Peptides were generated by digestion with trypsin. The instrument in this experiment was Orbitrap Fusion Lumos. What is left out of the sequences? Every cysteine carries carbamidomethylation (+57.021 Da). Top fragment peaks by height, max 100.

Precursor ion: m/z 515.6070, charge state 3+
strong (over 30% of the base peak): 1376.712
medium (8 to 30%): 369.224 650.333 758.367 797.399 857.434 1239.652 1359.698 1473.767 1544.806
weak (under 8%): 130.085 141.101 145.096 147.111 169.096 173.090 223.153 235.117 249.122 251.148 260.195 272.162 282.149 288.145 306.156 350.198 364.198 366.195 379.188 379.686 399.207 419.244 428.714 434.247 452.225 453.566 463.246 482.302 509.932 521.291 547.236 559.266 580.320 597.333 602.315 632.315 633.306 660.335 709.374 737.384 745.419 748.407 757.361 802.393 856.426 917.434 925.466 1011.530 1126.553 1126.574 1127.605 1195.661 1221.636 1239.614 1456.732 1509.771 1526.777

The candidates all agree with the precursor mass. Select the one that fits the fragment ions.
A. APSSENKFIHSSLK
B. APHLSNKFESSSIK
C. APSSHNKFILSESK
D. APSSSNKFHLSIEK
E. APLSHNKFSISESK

Answer: B, APHLSNKFESSSIK. Matches (b and y ions) = 6 for A, 16 for B, 5 for C, 5 for D and 11 for E.

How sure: near certain, 99%
Peak labels: {"y1-NH3": 130.085, "a2": 141.101, "y1": 147.111, "b2": 169.096, "int. HL-CO": 223.153, "int. PH": 235.117, "int. HL": 251.148, "y2": 260.195, "b3-H2O": 288.145, "b3": 306.156, "b7-NH3^2+": 366.195, "y7^2+": 399.207, "b4": 419.244, "int. HLSN": 452.225, "y8^2+": 463.246, "p-NH3^3+": 509.932, "y5": 521.291, "y6-H2O": 632.315, "y6-NH3": 633.306, "y6": 650.333, "y13^2+": 737.384, "b7": 748.407, "y7": 797.399, "y10": 1126.574, "y11-H2O": 1221.636, "y11": 1239.652, "y12-NH3": 1359.698, "y12": 1376.712, "y13-NH3": 1456.732, "y13": 1473.767, "p": 1544.806}